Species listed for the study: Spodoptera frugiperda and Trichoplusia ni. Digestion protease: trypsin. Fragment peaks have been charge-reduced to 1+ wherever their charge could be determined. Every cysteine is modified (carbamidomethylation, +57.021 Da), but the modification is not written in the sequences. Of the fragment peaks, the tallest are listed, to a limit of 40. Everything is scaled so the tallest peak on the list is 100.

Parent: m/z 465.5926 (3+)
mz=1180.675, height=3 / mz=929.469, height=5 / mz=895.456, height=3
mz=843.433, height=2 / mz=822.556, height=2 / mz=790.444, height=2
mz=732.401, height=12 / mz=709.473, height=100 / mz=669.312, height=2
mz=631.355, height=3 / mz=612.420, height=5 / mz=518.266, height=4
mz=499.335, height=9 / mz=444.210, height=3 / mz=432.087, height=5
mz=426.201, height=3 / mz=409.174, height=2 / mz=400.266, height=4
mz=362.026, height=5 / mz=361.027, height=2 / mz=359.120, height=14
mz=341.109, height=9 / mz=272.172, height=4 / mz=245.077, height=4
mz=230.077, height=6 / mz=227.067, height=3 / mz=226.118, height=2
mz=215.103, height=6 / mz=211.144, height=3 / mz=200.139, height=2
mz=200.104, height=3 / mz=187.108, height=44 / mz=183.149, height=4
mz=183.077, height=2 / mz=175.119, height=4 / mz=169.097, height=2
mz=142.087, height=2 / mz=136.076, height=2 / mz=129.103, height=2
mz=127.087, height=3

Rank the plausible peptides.
DVEDNIPIVKPR (confidence 99%)

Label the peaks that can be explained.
[(709.473, "y(6)"), (187.108, "a(2)"), (359.120, "internal-EDN"), (341.109, "internal-EDN-H2O"), (499.335, "y(4)"), (215.103, "b(2)"), (230.077, "internal-DN"), (612.420, "y(5)"), (175.119, "y(1)"), (183.149, "internal-IP-CO"), (400.266, "y(3)"), (272.172, "y(2)"), (245.077, "internal-ED"), (211.144, "internal-IP"), (227.067, "internal-ED-H2O"), (1180.675, "y(10)"), (822.556, "y(7)")]

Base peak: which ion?
Ion y(6) is the peak at m/z 709.473: the last 6 residues (PIVKPR), charge 1+.

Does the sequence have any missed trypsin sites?
Zero.

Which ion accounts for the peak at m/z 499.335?
Identity of m/z 499.335: y(4) - the last 4 residues (VKPR), charge 1+.